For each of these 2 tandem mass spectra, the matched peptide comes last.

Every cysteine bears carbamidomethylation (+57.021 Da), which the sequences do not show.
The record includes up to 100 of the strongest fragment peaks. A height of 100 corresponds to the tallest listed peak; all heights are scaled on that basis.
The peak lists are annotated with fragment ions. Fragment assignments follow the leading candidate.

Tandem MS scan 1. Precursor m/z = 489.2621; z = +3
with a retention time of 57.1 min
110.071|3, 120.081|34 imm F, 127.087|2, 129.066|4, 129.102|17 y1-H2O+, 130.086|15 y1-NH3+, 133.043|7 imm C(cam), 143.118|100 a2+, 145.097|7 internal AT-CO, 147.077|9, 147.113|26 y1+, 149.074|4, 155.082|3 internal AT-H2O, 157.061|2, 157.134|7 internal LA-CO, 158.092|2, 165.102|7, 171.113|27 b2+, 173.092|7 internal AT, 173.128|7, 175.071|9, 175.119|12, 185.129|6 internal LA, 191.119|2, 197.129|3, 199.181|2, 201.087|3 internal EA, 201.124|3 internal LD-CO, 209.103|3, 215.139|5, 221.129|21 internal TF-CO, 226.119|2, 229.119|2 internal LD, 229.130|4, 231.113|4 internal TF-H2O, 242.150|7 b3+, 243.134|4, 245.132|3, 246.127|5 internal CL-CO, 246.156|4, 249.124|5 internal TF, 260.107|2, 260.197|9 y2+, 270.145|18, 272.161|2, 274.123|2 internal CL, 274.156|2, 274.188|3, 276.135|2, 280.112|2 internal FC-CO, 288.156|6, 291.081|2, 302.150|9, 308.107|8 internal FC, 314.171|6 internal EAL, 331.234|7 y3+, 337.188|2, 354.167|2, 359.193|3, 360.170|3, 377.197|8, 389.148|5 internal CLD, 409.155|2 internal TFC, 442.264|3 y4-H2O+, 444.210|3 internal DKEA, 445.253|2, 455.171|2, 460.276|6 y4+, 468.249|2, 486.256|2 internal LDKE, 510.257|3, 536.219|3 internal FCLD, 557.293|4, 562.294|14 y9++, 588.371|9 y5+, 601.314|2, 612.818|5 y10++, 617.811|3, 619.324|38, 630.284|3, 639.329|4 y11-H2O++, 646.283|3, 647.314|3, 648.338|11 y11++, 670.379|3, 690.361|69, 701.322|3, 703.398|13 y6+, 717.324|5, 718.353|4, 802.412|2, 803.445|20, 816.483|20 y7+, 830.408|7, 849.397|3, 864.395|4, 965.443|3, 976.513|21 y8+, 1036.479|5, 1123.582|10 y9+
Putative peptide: GLATFCLDKEALK - 99%
Modified residues: only the fixed ones
Molecular formula: C65H108N16O20S
Precursor error: -0.1 ppm
Measured neutral mass: 1464.764 Da

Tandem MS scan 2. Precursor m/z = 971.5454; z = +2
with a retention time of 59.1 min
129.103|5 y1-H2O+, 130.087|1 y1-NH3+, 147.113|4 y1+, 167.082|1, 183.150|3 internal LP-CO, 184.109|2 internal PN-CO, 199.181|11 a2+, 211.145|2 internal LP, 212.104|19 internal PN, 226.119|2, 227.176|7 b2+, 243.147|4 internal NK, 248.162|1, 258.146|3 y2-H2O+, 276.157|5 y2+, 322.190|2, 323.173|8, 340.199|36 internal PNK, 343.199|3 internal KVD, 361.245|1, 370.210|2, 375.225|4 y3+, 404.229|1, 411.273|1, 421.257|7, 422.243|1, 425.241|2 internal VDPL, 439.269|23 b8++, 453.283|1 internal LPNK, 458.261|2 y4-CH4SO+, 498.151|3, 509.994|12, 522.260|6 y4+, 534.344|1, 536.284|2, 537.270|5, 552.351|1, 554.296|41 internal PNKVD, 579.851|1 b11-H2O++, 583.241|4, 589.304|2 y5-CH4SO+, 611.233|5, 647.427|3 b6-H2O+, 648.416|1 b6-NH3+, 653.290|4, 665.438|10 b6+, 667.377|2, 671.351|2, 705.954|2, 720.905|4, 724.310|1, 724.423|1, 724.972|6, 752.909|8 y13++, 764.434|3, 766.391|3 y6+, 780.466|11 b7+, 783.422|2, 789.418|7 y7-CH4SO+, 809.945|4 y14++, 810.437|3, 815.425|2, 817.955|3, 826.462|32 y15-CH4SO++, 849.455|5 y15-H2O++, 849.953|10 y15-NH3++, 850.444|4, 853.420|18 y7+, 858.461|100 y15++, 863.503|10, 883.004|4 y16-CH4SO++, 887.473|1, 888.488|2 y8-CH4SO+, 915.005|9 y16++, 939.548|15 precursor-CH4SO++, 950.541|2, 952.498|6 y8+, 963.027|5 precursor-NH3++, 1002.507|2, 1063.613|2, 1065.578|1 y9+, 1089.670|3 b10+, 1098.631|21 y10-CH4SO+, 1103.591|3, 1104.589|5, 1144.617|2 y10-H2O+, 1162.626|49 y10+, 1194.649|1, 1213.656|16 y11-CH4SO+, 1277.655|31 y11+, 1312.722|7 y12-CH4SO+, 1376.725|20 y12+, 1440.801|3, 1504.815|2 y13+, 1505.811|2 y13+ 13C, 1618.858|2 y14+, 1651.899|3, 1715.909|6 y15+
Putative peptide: ILPNKVDPLVSLMM(ox)VEK - 95%
Modified residues: oxidation on M14
Molecular formula: C87H152N20O25S2
Precursor error: +4.3 ppm
Measured neutral mass: 1941.076 Da

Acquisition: The sample analysed here came from Homo sapiens. Digestion of the proteins employed trypsin. The method of fragmentation was HCD.